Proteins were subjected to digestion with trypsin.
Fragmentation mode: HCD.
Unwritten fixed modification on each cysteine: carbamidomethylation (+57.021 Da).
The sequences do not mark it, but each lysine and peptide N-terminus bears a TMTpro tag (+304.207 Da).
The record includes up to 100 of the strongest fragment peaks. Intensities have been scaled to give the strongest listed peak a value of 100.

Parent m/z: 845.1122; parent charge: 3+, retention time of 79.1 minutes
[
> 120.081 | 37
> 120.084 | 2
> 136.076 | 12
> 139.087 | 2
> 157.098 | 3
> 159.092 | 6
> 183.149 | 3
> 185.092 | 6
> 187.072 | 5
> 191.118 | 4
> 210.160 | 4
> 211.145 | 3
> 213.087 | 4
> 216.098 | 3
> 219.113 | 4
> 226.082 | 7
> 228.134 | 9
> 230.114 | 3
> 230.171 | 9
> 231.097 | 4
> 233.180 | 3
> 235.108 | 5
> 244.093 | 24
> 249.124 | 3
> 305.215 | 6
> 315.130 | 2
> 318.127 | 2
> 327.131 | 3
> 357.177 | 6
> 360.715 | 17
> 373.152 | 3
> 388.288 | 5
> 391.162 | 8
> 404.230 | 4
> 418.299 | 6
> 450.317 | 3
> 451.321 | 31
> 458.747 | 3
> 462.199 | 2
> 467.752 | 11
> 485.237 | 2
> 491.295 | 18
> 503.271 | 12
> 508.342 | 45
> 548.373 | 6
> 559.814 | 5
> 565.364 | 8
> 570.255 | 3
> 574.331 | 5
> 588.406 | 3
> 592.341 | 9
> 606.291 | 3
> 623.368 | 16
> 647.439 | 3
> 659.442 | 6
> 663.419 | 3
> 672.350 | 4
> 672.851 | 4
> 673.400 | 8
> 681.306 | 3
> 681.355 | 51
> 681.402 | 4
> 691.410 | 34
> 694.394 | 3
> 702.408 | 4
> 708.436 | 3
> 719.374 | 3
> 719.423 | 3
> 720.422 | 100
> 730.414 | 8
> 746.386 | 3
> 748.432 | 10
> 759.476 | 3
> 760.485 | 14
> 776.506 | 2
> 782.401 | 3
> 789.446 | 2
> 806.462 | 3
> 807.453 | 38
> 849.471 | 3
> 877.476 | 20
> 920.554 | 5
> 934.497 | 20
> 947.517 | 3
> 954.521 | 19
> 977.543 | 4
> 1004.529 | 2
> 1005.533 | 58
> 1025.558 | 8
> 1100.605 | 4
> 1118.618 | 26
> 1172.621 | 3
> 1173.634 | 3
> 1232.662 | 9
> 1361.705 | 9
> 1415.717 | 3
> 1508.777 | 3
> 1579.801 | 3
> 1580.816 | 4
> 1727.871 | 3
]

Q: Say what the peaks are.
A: 120.081 imm. F | 157.098 internal VG | 159.092 imm. W | 185.092 internal SP | 187.072 internal GE | 191.118 internal FA-CO | 213.087 internal PD | 216.098 internal NE-CO | 219.113 internal FA | 226.082 internal NE-H2O | 228.134 internal LN | 235.108 internal FS | 244.093 internal NE | 305.215 cleaved tag | 315.130 internal GEGA | 357.177 internal LNE | 360.715 y(4)^2+ | 373.152 internal NEF-H2O | 391.162 internal NEF | 404.230 y(5)^2+ | 451.321 y(1) | 462.199 internal NEFA | 491.295 b(1) | 508.342 y(2) | 574.331 b(2)-H2O | 592.341 b(2) | 623.368 y(3) | 663.419 a(3) | 673.400 b(3)-H2O | 691.410 b(3) | 702.408 y(4)-H2O | 720.422 y(4) | 748.432 b(4) | 789.446 y(5)-H2O | 807.453 y(5) | 877.476 b(5) | 934.497 b(6) | 954.521 y(6) | 977.543 a(7) | 1005.533 b(7) | 1025.558 y(7) | 1100.605 b(8)-H2O | 1118.618 b(8) | 1172.621 y(8) | 1173.634 y(8) isotope | 1232.662 b(9) | 1361.705 b(10) | 1415.717 y(10) | 1508.777 b(11) | 1579.801 b(12) | 1580.816 b(12) isotope

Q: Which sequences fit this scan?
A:
1. WTVGEGALNEFAFSPDGK: 0.99

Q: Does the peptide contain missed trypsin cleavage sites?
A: None were missed.

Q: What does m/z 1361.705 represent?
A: The annotation at m/z 1361.705 is b(10), which stands for the first 10 residues (WTVGEGALNE), charge 1+.

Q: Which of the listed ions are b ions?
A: b1, b2, b3, b4, b5, b6, b7, b8, b9, b10, b11 and b12.